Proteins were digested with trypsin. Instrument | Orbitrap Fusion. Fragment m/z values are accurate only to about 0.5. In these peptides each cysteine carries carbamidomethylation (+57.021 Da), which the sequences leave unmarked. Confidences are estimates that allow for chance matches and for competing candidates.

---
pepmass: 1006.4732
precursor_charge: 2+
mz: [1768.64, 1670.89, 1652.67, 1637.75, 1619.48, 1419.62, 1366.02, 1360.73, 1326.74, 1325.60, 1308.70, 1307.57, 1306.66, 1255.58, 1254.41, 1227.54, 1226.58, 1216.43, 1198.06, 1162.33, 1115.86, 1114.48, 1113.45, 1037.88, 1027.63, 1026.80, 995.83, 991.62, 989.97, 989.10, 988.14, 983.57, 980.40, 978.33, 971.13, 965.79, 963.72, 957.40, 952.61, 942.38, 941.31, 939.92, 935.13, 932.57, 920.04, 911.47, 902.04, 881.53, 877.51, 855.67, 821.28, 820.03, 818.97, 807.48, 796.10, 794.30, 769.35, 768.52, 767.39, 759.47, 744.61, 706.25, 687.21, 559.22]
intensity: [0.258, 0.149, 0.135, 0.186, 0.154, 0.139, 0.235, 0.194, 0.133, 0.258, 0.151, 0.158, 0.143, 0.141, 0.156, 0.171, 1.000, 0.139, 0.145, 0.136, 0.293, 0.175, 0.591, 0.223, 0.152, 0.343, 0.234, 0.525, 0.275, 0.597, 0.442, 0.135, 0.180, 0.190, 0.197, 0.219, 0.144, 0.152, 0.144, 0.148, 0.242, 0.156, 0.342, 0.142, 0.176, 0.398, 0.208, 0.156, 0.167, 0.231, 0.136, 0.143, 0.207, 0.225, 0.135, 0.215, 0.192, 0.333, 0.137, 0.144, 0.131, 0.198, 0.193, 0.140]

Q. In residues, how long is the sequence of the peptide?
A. Residue count: 19.

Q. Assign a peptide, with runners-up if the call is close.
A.
1. GGSTGVDLVLSCVDNYEAR [99%]

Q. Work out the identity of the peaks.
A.
m/z 687.21: b8
m/z 767.39: y6
m/z 768.52: b9-H2O or y13-H2O²⁺
m/z 855.67: y15²⁺
m/z 881.53: b10-H2O
m/z 1113.45: y9
m/z 1114.48: y9 isotope
m/z 1226.58: y10
m/z 1307.57: y11-H2O
m/z 1308.70: y11-H2O isotope
m/z 1325.60: y11
m/z 1326.74: y11 isotope
m/z 1360.73: b14
m/z 1637.75: b16
m/z 1652.67: y14

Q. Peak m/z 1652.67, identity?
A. The peak at m/z 1652.67 is y14: the last 14 residues (VDLVLSCVDNYEAR), charge 1+.

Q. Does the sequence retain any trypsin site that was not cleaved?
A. None.

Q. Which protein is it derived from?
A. Ubiquitin-like modifier-activating enzyme 5 (KP509_39G030100, A0A8T2Q045), residues 185 to 203.